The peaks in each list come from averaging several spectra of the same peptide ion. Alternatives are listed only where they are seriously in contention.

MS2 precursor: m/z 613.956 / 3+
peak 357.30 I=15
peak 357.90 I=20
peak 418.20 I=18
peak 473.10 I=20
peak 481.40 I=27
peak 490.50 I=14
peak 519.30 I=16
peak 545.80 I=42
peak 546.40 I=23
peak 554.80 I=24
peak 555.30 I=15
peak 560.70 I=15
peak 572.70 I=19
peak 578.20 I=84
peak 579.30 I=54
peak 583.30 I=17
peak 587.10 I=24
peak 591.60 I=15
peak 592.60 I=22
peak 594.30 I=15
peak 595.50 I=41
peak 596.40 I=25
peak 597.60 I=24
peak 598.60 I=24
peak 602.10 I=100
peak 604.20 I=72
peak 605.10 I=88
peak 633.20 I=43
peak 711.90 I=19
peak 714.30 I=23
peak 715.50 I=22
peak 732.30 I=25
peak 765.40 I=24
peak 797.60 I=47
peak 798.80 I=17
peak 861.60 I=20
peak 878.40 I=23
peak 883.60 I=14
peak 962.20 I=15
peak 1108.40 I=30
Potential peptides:
#1 VENC(+57.02)VYITEVNTENR (very strong)
Molecular formula: C76H122N22O29S
Share of listed intensity explained: 45%
Bonds covered: 8 of 14
Protein match: Uncharacterized peptidase C22G7.01c (SPAC22G7.01c, Q09795)
Organism: Schizosaccharomyces pombe
Peak identities: 418.20: y_3; 481.40: b_8-18^2+ or y_8^2+; 490.50: b_8^2+; 519.30: y_4; 545.80: b_9-18^2+; 554.80: b_9^2+; 595.50: b_10-18^2+; 602.10: b_5; 604.20: b_10^2+; 633.20: y_5; 711.90: b_12^2+; 714.30: y_6-18; 732.30: y_6; 765.40: b_6; 878.40: b_7; 1108.40: b_9

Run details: Derived from Schizosaccharomyces pombe. Method used for fragmentation: CID. Fragment masses are of low resolution, good to about 0.5 m/z.